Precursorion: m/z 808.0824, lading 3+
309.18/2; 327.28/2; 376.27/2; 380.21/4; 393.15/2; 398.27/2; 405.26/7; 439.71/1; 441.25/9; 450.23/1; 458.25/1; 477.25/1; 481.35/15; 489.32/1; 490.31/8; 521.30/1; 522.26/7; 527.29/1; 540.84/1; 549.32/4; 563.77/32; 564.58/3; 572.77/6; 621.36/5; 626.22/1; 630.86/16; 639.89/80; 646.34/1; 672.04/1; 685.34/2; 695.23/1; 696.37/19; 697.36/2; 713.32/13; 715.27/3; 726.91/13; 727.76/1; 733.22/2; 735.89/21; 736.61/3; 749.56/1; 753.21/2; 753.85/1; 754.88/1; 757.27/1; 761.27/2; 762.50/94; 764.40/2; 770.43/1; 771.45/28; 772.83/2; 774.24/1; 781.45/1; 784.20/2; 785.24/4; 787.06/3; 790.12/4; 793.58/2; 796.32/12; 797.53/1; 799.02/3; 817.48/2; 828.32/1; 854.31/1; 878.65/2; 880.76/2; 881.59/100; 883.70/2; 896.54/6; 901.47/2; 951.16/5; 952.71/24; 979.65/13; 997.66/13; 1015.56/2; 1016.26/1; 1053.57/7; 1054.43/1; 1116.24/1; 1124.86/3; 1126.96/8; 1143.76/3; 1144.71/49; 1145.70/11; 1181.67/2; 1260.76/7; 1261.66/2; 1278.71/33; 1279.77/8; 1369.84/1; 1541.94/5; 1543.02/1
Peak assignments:
- y4+, 522.26
- y5+ +V, 621.36
- y7+ +PY, 881.59
- y7++, 441.25
- y8+ +A, 952.71
- y9+ +T, 1053.57
- y10+ +Q, 1181.67
- y11+ +P, 1278.71
- y11++, 639.89
- y12++ +F, 713.32
- b3+ +(tmt)-GYV, 549.32
- b4+ +F, 696.37
- b6+ +LS, 896.54
- b7+ +T, 997.66
- b8+ +F, 1144.71
- b10+ +PQ, 1369.84
- b11++ +T, 735.89
- b12+ +A, 1541.94
- b12++, 771.45
- b14++ +PY, 901.47
- b15++ +V, 951.16
- b18++ +EM(ox)A, 1124.86
- y3-NH3+, 376.27
- y11-H2O+, 1260.76
- y11-H2O++, 630.86
- b6-H2O+, 878.65
- b7-H2O+, 979.65
- b11-H2O++, 726.91
- b12-H2O++, 762.50
- b4+ iso1, 697.36
- y9+ iso1, 1054.43
- b8+ iso1, 1145.70
- y11-H2O+ iso1, 1261.66
- y11+ iso1, 1279.77
- b12+ iso1, 1543.02
Sequence: (tmt)-GYVFLSTFPQTAPYVEM(ox)AR
Estimated probability: 99%
Other possibilities: -
Chemical formula: C110[13C]4H169N24[15N]O31S; Calculated mass: 2421.2242 Da; Mass error: +0.5 ppm; Intensity explained: 77%; Cleavages seen: 12 of 18; Source protein: Reticulon domain-containing protein (PAPYR_5710, A0ABQ8UGZ4); Observed mass: 2421.225 Da; Residues the ladder does not order: G1-V3, L5-S6, P13-Y14, E16-A18

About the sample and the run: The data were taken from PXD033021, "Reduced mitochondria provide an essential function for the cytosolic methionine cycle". Source species: Paratrimastix pyriformis. Sample details: material: cells; tmt channels: differential centrifugation subcellular fractions (LOPIT). For digestion, trypsin was used. The mass spectrometer used was Orbitrap Fusion, with CID as the fragmentation method. Low-resolution MS/MS; allow 0.5 m/z on fragment masses.